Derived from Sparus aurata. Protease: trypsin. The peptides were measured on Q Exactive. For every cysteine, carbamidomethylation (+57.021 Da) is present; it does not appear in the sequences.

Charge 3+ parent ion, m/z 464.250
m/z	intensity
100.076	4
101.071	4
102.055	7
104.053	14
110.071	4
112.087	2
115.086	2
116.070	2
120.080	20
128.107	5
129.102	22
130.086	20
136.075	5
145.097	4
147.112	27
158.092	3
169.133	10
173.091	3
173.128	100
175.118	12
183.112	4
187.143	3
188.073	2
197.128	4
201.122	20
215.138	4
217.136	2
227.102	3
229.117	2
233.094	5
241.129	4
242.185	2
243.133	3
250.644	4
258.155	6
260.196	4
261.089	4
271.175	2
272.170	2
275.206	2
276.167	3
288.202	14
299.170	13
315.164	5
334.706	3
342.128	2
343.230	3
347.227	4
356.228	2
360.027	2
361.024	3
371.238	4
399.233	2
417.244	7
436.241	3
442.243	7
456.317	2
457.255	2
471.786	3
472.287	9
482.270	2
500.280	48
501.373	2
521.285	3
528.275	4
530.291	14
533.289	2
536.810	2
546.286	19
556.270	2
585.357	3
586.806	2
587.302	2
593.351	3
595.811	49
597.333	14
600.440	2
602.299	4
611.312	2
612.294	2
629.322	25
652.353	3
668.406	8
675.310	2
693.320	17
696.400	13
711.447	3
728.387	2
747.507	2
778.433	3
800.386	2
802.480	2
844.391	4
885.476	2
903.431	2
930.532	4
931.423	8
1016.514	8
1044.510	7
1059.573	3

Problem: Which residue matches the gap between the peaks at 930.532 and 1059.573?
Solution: The difference is 129.041, which corresponds to glutamate (E), residue mass 129.043.

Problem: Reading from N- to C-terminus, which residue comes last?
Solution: That is lysine (K).

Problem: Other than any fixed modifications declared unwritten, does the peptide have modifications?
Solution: Modifications to report: none.

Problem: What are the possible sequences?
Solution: SLMEQLRGESLK [confident, 99%]

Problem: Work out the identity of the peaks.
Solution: 147.112 (y1 +K), 260.196 (y2 +L), 347.227 (y3 +S), 533.289 (y5 +GE), 802.480 (y7 +LR), 930.532 (y8 +Q), 1059.573 (y9 +E), 530.291 (y9^2), 595.811 (y10^2 +M), 652.353 (y11^2 +L), 201.122 (b2 +SL), 1044.510 (b9), 129.102 (y1-18), 130.086 (y1-17), 242.185 (y2-18), 457.255 (y8-17^2), 521.285 (y9-18^2), 586.806 (y10-18^2), 587.302 (y10-17^2), 183.112 (b2-18), 173.128 (a2), 1016.514 (a9), 101.071 (immonium Q), 102.055 (immonium E), 104.053 (immonium M), 112.087 (immonium R-17)

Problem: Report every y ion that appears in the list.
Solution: y1, y2, y3, y5, y7, y8, y9, y10 and y11.

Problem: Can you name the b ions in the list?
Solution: b2 and b9.

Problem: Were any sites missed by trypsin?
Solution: Count: 1. Location: after R7.